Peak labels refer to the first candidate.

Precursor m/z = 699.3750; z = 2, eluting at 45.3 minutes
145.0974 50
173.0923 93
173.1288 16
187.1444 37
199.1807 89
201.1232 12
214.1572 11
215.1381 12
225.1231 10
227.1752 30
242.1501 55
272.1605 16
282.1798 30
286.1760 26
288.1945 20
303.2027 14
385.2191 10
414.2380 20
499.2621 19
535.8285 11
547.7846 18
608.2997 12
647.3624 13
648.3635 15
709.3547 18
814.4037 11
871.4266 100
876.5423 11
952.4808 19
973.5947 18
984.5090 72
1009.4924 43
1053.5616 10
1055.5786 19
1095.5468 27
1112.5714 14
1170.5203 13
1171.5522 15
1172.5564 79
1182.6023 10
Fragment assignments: 145.0974 [a2]; 173.0923 [b2]; 173.1288 [int. SL-CO]; 201.1232 [int. SL]; 214.1572 [int. LQ-CO]; 242.1501 [int. LQ]; 286.1760 [b3]; 385.2191 [y3]; 414.2380 [b4]; 499.2621 [y4]; 547.7846 [y10-H2O 2+]; 814.4037 [y7]; 871.4266 [y8]; 984.5090 [y9]; 1095.5468 [y10-NH3]; 1112.5714 [y10]
Sequence: TALQIGDSLNTEK[Label:13C(6)15N(2)]
Probability correct: 99%
Modifications: a heavy SILAC label on K13
Chemical formula: C52[13C]6H100N14[15N]2O23
Calculated monoisotopic mass: 1396.7289 Da
Precursor error: +4.7 ppm
Share of listed intensity explained: 49%
Cleavages seen: 7 of 12
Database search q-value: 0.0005
Measured neutral mass: 1396.735 Da
Order taken from the database: T1-A2, D7-L9, T11-K13

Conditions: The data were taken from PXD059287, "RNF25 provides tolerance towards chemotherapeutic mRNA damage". The sample comes from Homo sapiens. Recorded for this sample: strain: HAP1; material: cells; dose: 5 µM; time: 4 hours; extract: diGly (ubiquitin remnant) peptide enrichment. Peptides were produced with trypsin as the protease. Mass spectrometer: Q Exactive Plus. Fragmentation method: HCD.